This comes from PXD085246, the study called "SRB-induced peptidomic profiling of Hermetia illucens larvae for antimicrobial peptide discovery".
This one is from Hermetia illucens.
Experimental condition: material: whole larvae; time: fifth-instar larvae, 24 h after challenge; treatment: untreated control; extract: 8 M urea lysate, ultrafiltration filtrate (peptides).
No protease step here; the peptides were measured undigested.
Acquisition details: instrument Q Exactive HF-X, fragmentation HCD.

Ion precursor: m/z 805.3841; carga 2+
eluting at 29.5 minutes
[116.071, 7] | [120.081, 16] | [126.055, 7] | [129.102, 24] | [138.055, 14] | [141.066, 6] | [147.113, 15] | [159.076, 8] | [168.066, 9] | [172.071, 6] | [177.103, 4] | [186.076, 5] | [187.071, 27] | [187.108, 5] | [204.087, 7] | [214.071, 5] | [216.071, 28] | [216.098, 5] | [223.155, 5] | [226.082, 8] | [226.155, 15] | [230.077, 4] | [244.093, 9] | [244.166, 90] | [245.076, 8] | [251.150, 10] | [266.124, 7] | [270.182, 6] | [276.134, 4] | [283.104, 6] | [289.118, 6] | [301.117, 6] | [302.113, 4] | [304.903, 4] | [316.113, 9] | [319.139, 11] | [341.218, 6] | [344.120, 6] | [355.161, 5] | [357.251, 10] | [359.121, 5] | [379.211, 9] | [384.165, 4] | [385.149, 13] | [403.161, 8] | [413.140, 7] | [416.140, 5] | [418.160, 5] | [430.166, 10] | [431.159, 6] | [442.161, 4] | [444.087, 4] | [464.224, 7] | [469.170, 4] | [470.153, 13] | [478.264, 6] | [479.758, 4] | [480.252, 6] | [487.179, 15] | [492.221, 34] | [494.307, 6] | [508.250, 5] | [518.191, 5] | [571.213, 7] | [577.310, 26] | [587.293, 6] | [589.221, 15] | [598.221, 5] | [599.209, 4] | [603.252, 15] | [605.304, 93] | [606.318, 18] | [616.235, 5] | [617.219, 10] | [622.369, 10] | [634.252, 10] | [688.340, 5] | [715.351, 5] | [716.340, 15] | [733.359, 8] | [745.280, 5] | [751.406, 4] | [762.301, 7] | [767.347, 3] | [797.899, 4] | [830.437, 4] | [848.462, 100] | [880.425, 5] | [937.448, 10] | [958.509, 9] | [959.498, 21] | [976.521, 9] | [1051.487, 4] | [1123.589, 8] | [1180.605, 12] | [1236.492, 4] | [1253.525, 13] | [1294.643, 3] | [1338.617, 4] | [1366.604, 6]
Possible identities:
1) ADENGFQPEGAHIPK | good, 90%
2) ADENGFQPEGAHLPK | speculative, 5%
These differ only by I and L, which have the same mass.
Mods: none
Calculated mass: 1608.7532 Da
Mass error: +0.3 ppm
Precursor neutral mass: 1608.754 Da
Residues the ladder does not order: A1-D2, G10-A11
Fragment annotation (top candidate): 120.081 [Imm-F] | 129.102 [y1-H2O] | 147.113 [y1] | 159.076 [a2] | 172.071 [NG internal] | 187.071 [b2] | 216.098 [EN-CO internal] | 223.155 [HI-CO internal] | 226.082 [EN-H2O internal] | 226.155 [y2-H2O] | 244.093 [EN internal] | 244.166 [y2] | 245.076 [DE internal] | 251.150 [HI internal] | 266.124 [GAH internal] | 276.134 [FQ internal] | 283.104 [ENG-H2O internal] | 301.117 [ENG internal] | 316.113 [b3] | 319.139 [NGF internal] | 355.161 [QPE internal] | 357.251 [y3] | 359.121 [DEN internal] | 379.211 [GAHI internal] | 416.140 [DENG internal] | 469.170 [b5-H2O] | 470.153 [b5-NH3] | 479.758 [y9-H2O^2] | 480.252 [y9-NH3^2] | 487.179 [b5] | 492.221 [PEGAH internal] | 494.307 [y4] | 605.304 [PEGAHI internal] | 616.235 [b6-H2O] | 617.219 [b6-NH3] | 622.369 [y6] | 634.252 [b6] | 745.280 [b7-NH3] | 751.406 [y7] | 762.301 [b7] | 848.462 [y8] | 958.509 [y9-H2O] | 959.498 [y9-NH3] | 976.521 [y9] | 1123.589 [y10] | 1180.605 [y11] | 1236.492 [b12-NH3] | 1253.525 [b12] | 1294.643 [y12] | 1366.604 [b13]